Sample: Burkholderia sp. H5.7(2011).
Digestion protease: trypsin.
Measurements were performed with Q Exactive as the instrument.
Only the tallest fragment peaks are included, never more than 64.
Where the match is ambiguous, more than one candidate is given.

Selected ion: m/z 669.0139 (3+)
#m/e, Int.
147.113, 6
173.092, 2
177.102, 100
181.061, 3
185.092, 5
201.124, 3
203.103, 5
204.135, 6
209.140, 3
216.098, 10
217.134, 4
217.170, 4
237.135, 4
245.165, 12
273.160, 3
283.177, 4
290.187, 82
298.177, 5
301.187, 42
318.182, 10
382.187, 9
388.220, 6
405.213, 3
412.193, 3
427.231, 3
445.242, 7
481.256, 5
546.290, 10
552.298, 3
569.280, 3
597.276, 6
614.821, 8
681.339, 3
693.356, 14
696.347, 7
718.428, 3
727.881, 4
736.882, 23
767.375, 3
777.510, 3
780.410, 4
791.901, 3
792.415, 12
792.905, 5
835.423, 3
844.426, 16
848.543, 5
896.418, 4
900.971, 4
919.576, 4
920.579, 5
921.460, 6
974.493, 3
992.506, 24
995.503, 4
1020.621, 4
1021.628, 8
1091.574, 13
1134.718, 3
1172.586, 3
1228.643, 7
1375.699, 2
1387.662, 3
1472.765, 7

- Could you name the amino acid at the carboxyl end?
  Lysine (K).

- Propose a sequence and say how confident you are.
  (+57.02)-FLSQPFHVAEVFTGSPGK (probable)

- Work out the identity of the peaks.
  [(147.113, "y1"), (177.102, "a1"), (185.092, "int. SP"), (201.124, "int. LS"), (204.135, "y2"), (209.140, "int. HV-CO"), (216.098, "int. SQ"), (237.135, "int. HV"), (283.177, "y3-H2O"), (290.187, "a2"), (301.187, "y3"), (318.182, "b2"), (382.187, "int. PFH"), (388.220, "y4"), (405.213, "b3"), (427.231, "y5-H2O"), (445.242, "y5"), (481.256, "int. PFHV"), (546.290, "y6"), (614.821, "y12++"), (681.339, "int. PFHVAE"), (693.356, "y7"), (727.881, "y14-H2O++"), (736.882, "y14++"), (791.901, "y15-H2O++"), (835.423, "y16-H2O++"), (844.426, "y16++"), (900.971, "y17++"), (974.493, "y10-H2O"), (992.506, "y10"), (995.503, "b8-H2O"), (1091.574, "y11"), (1228.643, "y12"), (1375.699, "y13"), (1472.765, "y14")]